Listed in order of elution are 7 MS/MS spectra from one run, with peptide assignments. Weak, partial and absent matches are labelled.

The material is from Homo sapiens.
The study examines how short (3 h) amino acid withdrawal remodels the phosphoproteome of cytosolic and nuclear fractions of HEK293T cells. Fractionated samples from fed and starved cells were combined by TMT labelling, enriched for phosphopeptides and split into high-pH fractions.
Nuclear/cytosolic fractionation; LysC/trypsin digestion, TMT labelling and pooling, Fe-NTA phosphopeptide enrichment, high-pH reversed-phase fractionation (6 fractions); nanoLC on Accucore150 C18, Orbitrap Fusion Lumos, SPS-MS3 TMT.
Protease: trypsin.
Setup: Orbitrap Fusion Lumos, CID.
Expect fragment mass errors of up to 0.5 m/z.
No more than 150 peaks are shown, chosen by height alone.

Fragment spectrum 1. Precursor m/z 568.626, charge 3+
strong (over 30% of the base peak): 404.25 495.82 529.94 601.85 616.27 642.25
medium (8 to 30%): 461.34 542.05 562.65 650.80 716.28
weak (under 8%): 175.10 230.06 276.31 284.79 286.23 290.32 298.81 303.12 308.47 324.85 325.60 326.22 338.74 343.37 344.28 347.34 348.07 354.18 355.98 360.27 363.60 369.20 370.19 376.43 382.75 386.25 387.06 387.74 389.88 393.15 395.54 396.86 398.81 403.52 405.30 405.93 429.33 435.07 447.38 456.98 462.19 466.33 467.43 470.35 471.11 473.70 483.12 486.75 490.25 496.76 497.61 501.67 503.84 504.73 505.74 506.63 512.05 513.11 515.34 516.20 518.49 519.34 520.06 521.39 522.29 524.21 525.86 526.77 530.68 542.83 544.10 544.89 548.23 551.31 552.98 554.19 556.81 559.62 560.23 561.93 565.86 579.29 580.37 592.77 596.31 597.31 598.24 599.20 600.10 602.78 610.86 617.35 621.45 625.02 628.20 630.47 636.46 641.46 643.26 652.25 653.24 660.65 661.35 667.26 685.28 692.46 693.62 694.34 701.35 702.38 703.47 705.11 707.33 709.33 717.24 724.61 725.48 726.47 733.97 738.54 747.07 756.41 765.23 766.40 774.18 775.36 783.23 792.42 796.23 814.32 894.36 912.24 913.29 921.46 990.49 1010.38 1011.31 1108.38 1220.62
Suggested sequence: [+229.1629]-RPLPVES[+79.9663]PDTQR
Certainty: 99%
Alternatives: nothing close
Bonds covered: 6 of 11; From protein: Krueppel-like factor 3 (KLF3, P57682); Precursor neutral mass: 1702.856 Da; Order taken from the database: R1-L3, P4-V5, P8-D9, T10-Q11
Ions assigned: 495.82 [b7-H3PO4^2] | 601.85 [b9-H3PO4^2] | 616.27 [y5] | 404.25 [y3] | 642.25 [b9-H2O^2 or b9-NH3^2] | 461.34 [b6^2] | 650.80 [b9^2 or y11-H2O^2] | 716.28 [b11-H3PO4^2] | 396.86 [b5^2] | 610.86 [y11-H3PO4^2] | 814.32 [y7-H3PO4] | 579.29 [b3-NH3] | 685.28 [y6-H3PO4] | 598.24 [y5-H2O] | 652.25 [b10-H3PO4^2] | 298.81 [b3^2] | 617.35 [y5+i] | 175.10 [y1] | 405.30 [y3+i] | 599.20 [y5-H2O+i] | 580.37 [b3-NH3+i]

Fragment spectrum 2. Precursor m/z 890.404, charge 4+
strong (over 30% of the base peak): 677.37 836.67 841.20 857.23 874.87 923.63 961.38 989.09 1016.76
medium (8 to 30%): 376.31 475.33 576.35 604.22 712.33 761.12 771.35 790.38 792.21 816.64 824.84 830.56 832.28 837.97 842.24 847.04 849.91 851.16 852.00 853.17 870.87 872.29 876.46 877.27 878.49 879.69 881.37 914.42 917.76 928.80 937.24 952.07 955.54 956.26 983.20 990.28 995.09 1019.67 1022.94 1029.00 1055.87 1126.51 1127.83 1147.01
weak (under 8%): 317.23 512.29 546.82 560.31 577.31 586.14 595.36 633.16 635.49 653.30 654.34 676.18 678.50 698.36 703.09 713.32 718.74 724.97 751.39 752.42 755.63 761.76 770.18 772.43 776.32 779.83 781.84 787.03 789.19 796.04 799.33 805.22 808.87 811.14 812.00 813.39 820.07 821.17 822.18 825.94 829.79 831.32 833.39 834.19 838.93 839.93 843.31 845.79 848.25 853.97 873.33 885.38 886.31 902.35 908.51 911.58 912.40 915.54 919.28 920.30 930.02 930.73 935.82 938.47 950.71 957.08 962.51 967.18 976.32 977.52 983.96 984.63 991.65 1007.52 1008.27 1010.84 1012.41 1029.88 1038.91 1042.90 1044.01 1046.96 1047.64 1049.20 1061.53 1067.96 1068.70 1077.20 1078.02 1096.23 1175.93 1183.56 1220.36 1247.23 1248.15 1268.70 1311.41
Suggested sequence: [+229.1629]-SPQNDDHS[+79.9663]DTDSEENRDNQQFLTTVK[+229.1629]
Certainty: 50%
Alternatives: [+229.1629]-S[+79.9663]PQNDDHSDTDSEENRDNQQFLTTVK[+229.1629] [45%]
Same sequence; the site is what is uncertain.
From protein: Poly(ADP-ribose) glycohydrolase (PARG, Q86W56); Precursor neutral mass: 3557.587 Da
Ions assigned, assuming the first: 677.37 [y4] | 923.63 [b21^3] | 961.38 [b22^3] | 874.87 [b20^3] | 1016.76 [y24-H3PO4^3] | 832.28 [b19^3] | 1019.67 [y15^2] | 576.35 [y3] | 847.04 [y12^2] | 376.31 [y1] | 771.35 [b5] | 475.33 [y2] | 1127.83 [y17^2] | 1126.51 [b17^2] | 604.22 [b9-H3PO4^2] | 678.50 [y4+i] | 1047.64 [y7-H2O] | 317.23 [b1] | 577.31 [y3+i]

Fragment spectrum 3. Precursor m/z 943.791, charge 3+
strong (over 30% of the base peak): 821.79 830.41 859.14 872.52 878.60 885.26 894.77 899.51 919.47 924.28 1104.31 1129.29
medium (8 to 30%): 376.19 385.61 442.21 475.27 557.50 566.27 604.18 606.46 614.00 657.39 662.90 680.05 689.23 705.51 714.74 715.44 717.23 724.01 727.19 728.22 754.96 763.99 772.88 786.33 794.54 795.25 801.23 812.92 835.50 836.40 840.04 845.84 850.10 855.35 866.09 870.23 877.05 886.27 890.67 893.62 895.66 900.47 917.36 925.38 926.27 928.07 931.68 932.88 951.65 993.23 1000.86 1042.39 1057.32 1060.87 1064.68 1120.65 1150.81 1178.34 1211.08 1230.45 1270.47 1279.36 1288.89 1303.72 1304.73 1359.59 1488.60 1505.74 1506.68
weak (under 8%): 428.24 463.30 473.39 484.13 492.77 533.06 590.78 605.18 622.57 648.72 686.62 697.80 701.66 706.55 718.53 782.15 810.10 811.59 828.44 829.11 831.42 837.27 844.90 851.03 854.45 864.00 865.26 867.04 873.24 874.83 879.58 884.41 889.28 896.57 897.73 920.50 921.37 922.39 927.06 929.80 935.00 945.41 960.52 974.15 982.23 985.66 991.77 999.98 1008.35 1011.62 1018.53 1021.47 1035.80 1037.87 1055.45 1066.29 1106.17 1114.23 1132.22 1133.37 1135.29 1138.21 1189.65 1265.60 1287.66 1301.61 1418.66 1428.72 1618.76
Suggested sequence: [+229.1629]-K[+229.1629]NS[+79.9663]ITEISDNEDDLLEYHR
Certainty: 90%
Alternatives: [+229.1629]-K[+229.1629]NSIT[+79.9663]EISDNEDDLLEYHR [5%]
Same sequence; the site is what is uncertain.
Bonds covered: 10 of 18; From protein: Pleckstrin homology-like domain family B member 1 (PHLDB1, Q86UU1); Precursor neutral mass: 2828.351 Da; Order taken from the database: K1-E6, Y17-R19
Ions assigned, assuming the first: 830.41 [y6] | 885.26 [b11^2] | 1129.29 [b16-H3PO4^2] | 951.65 [b13-H3PO4^2] | 763.99 [b9^2] | 557.50 [b6-H3PO4^2] | 662.90 [b7^2] | 614.00 [b7-H3PO4^2] | 1505.74 [y12] | 1000.86 [b13^2] | 604.18 [y4] | 1279.36 [b18-H3PO4^2] | 475.27 [y3] | 1506.68 [y12+i] | 657.39 [b8-H3PO4^2] | 606.46 [b6^2] | 1057.32 [b14^2] | 1064.68 [b5-H2O or b15-H3PO4^2] | 1303.72 [y10] | 1178.34 [b16^2] | 1418.66 [y11] | 831.42 [y6+i] | 1008.35 [b14-H3PO4^2] | 810.10 [y13^2] | 1618.76 [y13] | 605.18 [y4+i] | 1189.65 [y9]

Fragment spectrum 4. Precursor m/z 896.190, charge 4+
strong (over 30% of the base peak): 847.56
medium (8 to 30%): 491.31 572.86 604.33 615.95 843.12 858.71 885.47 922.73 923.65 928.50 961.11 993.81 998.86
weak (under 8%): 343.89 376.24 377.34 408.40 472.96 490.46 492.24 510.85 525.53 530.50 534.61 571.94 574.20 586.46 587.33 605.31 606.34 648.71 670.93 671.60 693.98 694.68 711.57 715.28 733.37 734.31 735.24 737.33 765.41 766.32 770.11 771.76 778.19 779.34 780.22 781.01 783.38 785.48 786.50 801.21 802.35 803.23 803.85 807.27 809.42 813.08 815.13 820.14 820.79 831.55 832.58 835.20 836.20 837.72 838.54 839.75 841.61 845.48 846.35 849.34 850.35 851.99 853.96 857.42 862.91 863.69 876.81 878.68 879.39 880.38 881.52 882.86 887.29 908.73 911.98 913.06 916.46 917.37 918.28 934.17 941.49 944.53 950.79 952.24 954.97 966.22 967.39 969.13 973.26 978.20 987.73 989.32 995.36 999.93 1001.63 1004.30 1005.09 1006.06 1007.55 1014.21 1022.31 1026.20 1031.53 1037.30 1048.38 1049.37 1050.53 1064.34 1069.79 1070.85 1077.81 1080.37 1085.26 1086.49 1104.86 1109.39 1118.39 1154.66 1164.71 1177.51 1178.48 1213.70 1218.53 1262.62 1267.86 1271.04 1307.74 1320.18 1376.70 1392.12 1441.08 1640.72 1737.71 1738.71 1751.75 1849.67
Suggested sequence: [+229.1629]-K[+229.1629]VEEDLK[+229.1629]ADEPS[+79.9663]S[+79.9663]EESDLEIDK[+229.1629]
Certainty: 50%
Alternatives: [+229.1629]-K[+229.1629]VEEDLK[+229.1629]ADEPSS[+79.9663]EES[+79.9663]DLEIDK[+229.1629] [25%]; [+229.1629]-K[+229.1629]VEEDLK[+229.1629]ADEPS[+79.9663]SEES[+79.9663]DLEIDK[+229.1629] [20%]
Same sequence; the site is what is uncertain.
Precursor neutral mass: 3580.731 Da
Ions assigned, assuming the first: 847.56 [y18-H3PO4^3] | 961.11 [b19-H3PO4^3] | 604.33 [y3] | 993.81 [b19^3] | 858.71 [b9^2] | 491.31 [y2] | 922.73 [b10^2 or y19^3] | 733.37 [y4] | 530.50 [b5^2] | 376.24 [y1] | 605.31 [y3+i] | 846.35 [y5] | 734.31 [y4+i] | 765.41 [b7^2] | 492.24 [y2+i] | 737.33 [y10^2] | 1048.38 [y7] | 377.34 [y1+i] | 1049.37 [y7+i]

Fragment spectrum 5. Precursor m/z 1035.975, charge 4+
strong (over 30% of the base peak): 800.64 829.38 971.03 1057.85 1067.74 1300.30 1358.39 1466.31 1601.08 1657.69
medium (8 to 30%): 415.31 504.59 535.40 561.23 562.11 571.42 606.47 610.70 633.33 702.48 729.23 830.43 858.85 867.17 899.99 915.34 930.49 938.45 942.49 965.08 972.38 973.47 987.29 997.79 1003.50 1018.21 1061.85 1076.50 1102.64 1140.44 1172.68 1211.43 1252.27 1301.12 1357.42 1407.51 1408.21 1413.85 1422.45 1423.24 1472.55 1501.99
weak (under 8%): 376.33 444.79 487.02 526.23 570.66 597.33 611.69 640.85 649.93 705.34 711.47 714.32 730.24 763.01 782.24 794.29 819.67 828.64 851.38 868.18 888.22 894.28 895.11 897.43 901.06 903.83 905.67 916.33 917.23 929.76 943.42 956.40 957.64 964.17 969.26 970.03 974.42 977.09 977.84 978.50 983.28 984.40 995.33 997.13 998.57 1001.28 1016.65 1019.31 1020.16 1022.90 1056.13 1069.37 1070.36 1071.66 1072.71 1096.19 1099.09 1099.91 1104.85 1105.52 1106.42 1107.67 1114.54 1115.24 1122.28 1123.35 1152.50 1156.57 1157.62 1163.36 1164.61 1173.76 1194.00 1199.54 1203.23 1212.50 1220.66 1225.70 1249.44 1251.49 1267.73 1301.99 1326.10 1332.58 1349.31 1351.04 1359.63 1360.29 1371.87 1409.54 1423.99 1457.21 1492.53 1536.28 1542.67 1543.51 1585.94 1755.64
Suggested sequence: [+229.1629]-DSEPAADGPAASEDPSATESDLPNPHVGEVSVLS[+79.9663]SGSPR
Certainty: 35%
Alternatives: [+229.1629]-DSEPAADGPAASEDPSATESDLPNPHVGEVSVLSSGS[+79.9663]PR [25%]; [+229.1629]-DSEPAADGPAASEDPSATESDLPNPHVGEVSVLSS[+79.9663]GSPR [20%]; [+229.1629]-DSEPAADGPAASEDPSATESDLPNPHVGEVS[+79.9663]VLSSGSPR [15%]
Same sequence; the site is what is uncertain.
From protein: Histone-lysine N-methyltransferase 2D (KMT2D, O14686); Precursor neutral mass: 4139.871 Da
Ions assigned, assuming the first: 1657.69 [y34-H3PO4^2] | 1300.30 [y25^2] | 800.64 [b6] | 1057.85 [b20^2 or y20^2] | 972.38 [b8] | 1472.55 [b28^2 or y14-H2O] | 606.47 [b11^2] | 1422.45 [y27^2] | 561.23 [b3] | 915.34 [b7] | 867.17 [y25^3] | 1172.68 [y22^2] | 729.23 [b5] | 965.08 [y19-H3PO4^2] | 1211.43 [b11 or b23-H2O^2] | 1140.44 [b10] | 1076.50 [y32^3] | 1357.42 [y26^2] | 916.33 [b7+i] | 1156.57 [y12-H3PO4] | 1542.67 [b14] | 897.43 [b7-H2O] | 1543.51 [b14+i] | 1069.37 [b9] | 730.24 [b5+i] | 1157.62 [y12-H3PO4+i]

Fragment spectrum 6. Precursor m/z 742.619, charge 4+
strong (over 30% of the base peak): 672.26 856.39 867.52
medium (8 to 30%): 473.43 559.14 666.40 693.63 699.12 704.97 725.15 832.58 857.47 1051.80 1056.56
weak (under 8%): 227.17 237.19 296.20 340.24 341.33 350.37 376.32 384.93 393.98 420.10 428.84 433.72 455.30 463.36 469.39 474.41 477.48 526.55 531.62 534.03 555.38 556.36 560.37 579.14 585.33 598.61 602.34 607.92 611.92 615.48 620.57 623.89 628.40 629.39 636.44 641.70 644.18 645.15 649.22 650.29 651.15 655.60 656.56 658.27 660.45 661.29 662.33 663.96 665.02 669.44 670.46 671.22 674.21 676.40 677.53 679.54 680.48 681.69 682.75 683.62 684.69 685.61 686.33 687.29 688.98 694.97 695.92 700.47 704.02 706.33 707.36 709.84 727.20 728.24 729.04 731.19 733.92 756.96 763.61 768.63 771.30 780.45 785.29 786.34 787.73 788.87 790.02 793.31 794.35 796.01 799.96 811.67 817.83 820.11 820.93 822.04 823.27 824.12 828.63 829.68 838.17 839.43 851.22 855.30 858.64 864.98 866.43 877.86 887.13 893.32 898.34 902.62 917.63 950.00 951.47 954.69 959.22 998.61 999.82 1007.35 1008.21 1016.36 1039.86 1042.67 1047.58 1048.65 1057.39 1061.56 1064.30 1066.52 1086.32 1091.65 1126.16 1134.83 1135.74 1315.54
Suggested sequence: [+229.1629]-LSEPSLPIEDSQDLYNAS[+79.9663]PEPK[+229.1629]
Certainty: 98%
Alternatives: nothing close
Bonds covered: 7 of 21; From protein: Claspin (CLSPN, Q9HAW4); Precursor neutral mass: 2966.447 Da; Order taken from the database: L1-E3, P4-L6, P7-I8, E9-A17, S18-P19
Ions assigned: 856.39 [b6] | 473.43 [y2] | 699.12 [y4 or b11^2] | 725.15 [b5-H2O] | 1056.56 [y16^2] | 857.47 [b6+i] | 1051.80 [b17^2] | 559.14 [b3] | 951.47 [y14^2] | 376.32 [y1] | 474.41 [y2+i] | 1066.52 [b8] | 602.34 [y3] | 455.30 [y2-H2O] | 866.43 [y5]

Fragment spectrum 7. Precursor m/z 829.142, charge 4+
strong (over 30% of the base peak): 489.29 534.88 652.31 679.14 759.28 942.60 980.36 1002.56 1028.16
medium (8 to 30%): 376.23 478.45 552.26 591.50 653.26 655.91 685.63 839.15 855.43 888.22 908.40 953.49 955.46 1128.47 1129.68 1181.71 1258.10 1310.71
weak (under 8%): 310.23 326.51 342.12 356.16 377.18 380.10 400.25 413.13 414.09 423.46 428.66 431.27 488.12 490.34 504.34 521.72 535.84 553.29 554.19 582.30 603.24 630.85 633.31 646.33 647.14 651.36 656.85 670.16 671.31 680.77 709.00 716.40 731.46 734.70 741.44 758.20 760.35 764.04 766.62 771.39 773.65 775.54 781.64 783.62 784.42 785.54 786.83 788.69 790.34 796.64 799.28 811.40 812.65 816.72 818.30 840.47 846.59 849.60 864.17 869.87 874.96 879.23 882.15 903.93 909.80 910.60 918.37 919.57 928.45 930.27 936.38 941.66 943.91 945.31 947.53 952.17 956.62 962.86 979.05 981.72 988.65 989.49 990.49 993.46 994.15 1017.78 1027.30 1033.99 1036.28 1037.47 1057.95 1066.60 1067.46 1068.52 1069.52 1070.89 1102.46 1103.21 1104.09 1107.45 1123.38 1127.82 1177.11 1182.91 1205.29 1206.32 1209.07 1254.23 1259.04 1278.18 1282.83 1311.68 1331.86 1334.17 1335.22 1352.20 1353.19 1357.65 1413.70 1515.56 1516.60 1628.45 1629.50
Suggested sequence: [+229.1629]-NTSNIPVILEPET[+79.9663]EES[+79.9663]ENEFYIK[+229.1629]
Certainty: 99%
Alternatives: nothing close
Bonds covered: 10 of 22; From protein: Mis18-binding protein 1 (MIS18BP1, Q6P0N0); Precursor neutral mass: 3312.539 Da; Order taken from the database: N1-N4, P6-V7, P11-E19
Ions assigned: 1002.56 [y13^2] | 489.29 [y2] | 652.31 [y3] | 759.28 [b5] | 534.88 [b8^2] | 591.50 [b9^2] | 376.23 [y1] | 655.91 [b10^2] | 955.46 [b7] | 953.49 [y13-H3PO4^2] | 1181.71 [b9] | 1258.10 [b19^2] | 685.63 [y9-H3PO4^2] | 1310.71 [b10] | 653.26 [y3+i] | 478.45 [b7^2] | 1068.52 [b8] | 760.35 [b5+i] | 490.34 [y2+i] | 646.33 [b4] | 1123.38 [y15^2] | 377.18 [y1+i] | 1069.52 [b8+i] | 956.62 [b7+i] | 1209.07 [b19-H3PO4^2] | 647.14 [b4+i] | 1311.68 [b10+i] | 874.96 [b14-H3PO4^2] | 1278.18 [y18^2]